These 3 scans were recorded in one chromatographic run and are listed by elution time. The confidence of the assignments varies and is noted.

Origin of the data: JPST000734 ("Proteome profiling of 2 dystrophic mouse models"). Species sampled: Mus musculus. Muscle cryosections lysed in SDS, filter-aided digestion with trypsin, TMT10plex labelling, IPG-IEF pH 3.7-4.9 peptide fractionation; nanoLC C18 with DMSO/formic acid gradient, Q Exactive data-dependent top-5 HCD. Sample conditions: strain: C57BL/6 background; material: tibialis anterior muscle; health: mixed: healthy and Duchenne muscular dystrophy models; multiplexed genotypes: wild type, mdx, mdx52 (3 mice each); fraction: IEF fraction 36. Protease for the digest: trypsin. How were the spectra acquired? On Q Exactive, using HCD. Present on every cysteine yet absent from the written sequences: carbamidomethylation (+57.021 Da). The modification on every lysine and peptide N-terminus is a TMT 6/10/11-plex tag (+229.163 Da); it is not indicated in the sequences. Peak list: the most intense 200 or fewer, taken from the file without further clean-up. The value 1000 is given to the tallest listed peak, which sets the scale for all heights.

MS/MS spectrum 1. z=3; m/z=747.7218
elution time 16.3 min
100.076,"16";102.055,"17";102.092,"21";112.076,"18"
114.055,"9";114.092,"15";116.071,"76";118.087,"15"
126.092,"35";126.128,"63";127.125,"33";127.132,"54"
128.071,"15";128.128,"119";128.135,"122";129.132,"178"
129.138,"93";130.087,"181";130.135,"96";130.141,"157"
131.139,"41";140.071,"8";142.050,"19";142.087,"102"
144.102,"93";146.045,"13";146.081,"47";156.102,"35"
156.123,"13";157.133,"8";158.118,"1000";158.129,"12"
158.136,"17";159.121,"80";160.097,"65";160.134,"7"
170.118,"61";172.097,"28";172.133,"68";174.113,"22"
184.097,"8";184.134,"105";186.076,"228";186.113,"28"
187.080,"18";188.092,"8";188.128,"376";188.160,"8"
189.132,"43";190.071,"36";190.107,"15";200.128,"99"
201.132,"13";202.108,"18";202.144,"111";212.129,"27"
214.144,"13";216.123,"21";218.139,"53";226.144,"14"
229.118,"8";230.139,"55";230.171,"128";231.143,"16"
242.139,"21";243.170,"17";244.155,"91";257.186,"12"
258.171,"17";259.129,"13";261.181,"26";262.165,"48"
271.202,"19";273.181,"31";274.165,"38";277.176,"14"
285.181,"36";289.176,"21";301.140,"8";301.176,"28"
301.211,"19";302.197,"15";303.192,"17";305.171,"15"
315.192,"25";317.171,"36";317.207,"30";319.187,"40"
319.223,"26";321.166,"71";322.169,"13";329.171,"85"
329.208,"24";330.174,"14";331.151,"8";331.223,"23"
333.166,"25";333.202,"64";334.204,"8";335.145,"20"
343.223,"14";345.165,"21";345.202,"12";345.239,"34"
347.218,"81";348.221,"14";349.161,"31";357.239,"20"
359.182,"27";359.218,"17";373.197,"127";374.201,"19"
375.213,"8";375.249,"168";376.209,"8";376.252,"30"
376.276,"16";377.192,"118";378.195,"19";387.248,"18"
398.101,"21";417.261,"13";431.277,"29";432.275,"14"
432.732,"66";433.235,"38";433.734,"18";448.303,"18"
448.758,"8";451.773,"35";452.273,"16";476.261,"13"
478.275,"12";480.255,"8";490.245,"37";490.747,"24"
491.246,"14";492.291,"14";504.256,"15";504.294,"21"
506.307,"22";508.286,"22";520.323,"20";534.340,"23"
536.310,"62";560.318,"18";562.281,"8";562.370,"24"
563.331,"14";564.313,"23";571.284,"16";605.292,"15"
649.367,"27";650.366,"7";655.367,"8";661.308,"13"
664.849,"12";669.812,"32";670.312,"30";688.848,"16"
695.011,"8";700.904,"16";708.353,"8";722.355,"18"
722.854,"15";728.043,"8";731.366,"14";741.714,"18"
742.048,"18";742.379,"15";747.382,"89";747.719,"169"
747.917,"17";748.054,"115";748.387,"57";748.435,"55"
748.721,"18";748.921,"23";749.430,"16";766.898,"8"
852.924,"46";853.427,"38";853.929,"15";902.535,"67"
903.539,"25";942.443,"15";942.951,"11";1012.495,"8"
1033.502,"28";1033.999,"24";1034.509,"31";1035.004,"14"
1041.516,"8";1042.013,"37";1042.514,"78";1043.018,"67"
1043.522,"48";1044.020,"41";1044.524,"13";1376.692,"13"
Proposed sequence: AKEDETEDRGDCK picked at isotope +1 - 70%
Explained peaks: 376.276 y(1), 536.310 y(2), 708.353 y(4), 432.732 y(5)^2, 490.245 y(6)^2, 605.292 y(8)^2, 669.812 y(9)^2, 301.211 b(1), 902.535 b(4), 451.773 b(4)^2, 1376.692 b(8), 688.848 b(8)^2, 766.898 b(9)^2, 852.924 b(11)^2, 741.714 precursor-NH3^3, 747.382 precursor^3, 102.055 imm. E, 230.171 cleaved tag, 126.128 reporter ion, 127.125 reporter ion, 127.132 reporter ion, 128.128 reporter ion, 128.135 reporter ion, 129.132 reporter ion, 129.138 reporter ion, 130.135 reporter ion, 130.141 reporter ion, 131.139 reporter ion, 433.235 y(5)^2 M+1, 433.734 y(5)^2 M+2, 452.273 b(4)^2 M+1, 490.747 y(6)^2 M+1, 491.246 y(6)^2 M+2, 670.312 y(9)^2 M+1, 742.048 precursor-NH3^3 M+1, 742.379 precursor-NH3^3 M+2, 747.719 precursor^3 M+1, 748.054 precursor^3 M+2, 748.387 precursor^3 M+3, 853.427 b(11)^2 M+1, 853.929 b(11)^2 M+2, 903.539 b(4) M+1

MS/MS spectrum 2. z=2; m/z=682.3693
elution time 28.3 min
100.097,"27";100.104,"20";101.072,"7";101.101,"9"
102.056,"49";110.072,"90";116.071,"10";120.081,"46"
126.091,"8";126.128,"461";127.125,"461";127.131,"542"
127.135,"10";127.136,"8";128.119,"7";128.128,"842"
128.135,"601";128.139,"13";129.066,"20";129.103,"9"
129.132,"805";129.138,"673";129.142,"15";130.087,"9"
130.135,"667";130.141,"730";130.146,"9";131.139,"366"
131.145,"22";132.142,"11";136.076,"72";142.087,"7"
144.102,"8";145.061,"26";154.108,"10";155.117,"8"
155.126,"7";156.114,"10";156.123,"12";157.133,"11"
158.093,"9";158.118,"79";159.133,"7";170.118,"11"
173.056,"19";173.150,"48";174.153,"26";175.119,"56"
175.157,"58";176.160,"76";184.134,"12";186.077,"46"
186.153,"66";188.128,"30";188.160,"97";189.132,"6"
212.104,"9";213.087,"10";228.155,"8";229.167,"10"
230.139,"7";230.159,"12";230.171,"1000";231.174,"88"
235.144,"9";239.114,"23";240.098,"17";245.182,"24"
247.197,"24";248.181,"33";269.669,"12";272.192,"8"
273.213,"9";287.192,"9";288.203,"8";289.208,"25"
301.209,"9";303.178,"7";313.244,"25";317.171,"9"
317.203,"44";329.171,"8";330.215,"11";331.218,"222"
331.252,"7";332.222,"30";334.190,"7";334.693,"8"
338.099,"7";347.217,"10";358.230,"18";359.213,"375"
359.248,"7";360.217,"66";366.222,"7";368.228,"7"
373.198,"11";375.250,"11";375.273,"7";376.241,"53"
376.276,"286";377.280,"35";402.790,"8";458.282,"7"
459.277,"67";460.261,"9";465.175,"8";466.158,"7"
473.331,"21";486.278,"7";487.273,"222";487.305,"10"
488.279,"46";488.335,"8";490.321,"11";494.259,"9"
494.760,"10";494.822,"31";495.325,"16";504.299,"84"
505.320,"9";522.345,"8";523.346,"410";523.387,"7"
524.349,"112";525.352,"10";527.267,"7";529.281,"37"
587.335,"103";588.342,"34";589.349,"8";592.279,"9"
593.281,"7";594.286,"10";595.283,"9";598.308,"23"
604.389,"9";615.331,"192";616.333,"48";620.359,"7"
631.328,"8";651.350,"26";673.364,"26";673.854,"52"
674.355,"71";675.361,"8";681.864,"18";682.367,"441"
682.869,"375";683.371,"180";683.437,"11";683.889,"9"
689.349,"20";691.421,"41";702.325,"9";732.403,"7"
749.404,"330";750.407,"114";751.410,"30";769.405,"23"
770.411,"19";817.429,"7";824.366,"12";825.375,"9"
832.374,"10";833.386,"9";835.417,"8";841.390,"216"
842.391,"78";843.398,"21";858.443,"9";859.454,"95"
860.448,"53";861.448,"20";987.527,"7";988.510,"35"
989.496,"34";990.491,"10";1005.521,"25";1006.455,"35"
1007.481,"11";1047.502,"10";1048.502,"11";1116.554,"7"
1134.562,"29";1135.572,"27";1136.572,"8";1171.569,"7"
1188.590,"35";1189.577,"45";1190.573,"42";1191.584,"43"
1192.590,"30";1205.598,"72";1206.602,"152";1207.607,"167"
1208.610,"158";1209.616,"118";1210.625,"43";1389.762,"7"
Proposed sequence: EQQED[Dehydrated]FK - 75%; or EQQE[Dehydrated]DFK - 15%
The peaks do not settle the modification site.
Explained peaks (first sequence): 376.276 y(1), 523.346 y(2), 620.359 y(3), 749.404 y(4), 1005.521 y(6), 359.213 b(1), 487.273 b(2), 615.331 b(3), 841.390 b(5), 359.248 y(1)-NH3, 859.454 y(5)-H2O, 494.259 y(6)-H2O^2, 598.308 b(3)-NH3, 824.366 b(5)-NH3, 331.218 a(1), 459.277 a(2), 587.335 a(3), 673.364 precursor-H2O^2, 673.854 precursor-NH3^2, 682.367 precursor^2, 101.072 imm. Q, 102.056 imm. E, 120.081 imm. F, 230.171 cleaved tag, 126.128 reporter ion, 127.125 reporter ion, 127.131 reporter ion, 127.135 reporter ion, 127.136 reporter ion, 128.128 reporter ion, 128.135 reporter ion, 128.139 reporter ion, 129.132 reporter ion, 129.138 reporter ion, 129.142 reporter ion, 130.135 reporter ion, 130.141 reporter ion, 130.146 reporter ion, 131.139 reporter ion, 131.145 reporter ion, 132.142 reporter ion M+1, 231.174 cleaved tag M+1, 332.222 a(1) M+1, 360.217 b(1) M+1, 377.280 y(1) M+1, 488.279 b(2) M+1, 494.760 y(6)-H2O^2 M+1, 524.349 y(2) M+1, 525.352 y(2) M+2, 588.342 a(3) M+1, 589.349 a(3) M+2, 616.333 b(3) M+1, 674.355 precursor-NH3^2 M+1, 682.869 precursor^2 M+1, 683.371 precursor^2 M+2, 750.407 y(4) M+1, 751.410 y(4) M+2, 825.375 b(5)-NH3 M+1, 842.391 b(5) M+1, 843.398 b(5) M+2

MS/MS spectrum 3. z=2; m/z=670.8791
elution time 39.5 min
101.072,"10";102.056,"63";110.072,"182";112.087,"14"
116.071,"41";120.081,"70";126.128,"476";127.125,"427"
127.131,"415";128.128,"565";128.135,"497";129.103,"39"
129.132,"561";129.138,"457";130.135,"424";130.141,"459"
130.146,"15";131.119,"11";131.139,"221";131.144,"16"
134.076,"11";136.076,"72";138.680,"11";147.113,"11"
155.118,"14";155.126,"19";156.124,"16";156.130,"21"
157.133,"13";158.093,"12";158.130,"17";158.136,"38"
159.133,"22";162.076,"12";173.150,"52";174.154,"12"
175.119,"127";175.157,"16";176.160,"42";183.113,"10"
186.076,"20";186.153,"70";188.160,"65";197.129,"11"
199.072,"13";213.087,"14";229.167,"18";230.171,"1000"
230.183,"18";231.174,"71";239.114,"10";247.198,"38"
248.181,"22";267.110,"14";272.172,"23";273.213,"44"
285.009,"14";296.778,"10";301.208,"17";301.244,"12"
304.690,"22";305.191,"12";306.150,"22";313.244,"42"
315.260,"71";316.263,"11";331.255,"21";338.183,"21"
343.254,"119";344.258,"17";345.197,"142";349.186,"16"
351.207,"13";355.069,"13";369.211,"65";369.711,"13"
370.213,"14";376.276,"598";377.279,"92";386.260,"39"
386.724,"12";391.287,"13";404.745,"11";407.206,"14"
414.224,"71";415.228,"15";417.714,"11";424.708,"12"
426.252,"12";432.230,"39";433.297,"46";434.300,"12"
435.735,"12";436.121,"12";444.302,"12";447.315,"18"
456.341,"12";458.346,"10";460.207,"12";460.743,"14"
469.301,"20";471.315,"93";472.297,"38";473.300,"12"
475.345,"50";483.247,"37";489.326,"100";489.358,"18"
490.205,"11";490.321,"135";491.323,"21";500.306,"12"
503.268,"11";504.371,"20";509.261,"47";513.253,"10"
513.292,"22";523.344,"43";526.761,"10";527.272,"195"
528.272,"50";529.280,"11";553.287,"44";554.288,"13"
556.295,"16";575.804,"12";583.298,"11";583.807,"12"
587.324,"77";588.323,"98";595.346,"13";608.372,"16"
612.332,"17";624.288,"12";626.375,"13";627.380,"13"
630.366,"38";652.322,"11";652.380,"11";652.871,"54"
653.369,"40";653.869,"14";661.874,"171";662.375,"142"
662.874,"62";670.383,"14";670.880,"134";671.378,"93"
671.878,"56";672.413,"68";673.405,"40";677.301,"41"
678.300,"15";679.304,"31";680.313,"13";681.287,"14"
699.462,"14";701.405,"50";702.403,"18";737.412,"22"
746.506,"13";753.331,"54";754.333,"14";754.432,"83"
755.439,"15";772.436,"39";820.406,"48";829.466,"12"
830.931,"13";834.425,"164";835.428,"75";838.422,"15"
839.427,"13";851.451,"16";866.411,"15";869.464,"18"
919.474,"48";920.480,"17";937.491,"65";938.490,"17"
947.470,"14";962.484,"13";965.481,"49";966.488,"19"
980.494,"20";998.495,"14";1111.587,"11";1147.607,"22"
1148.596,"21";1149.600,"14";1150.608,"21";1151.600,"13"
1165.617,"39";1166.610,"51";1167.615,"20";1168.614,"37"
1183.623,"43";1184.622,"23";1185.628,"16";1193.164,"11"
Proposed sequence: not identified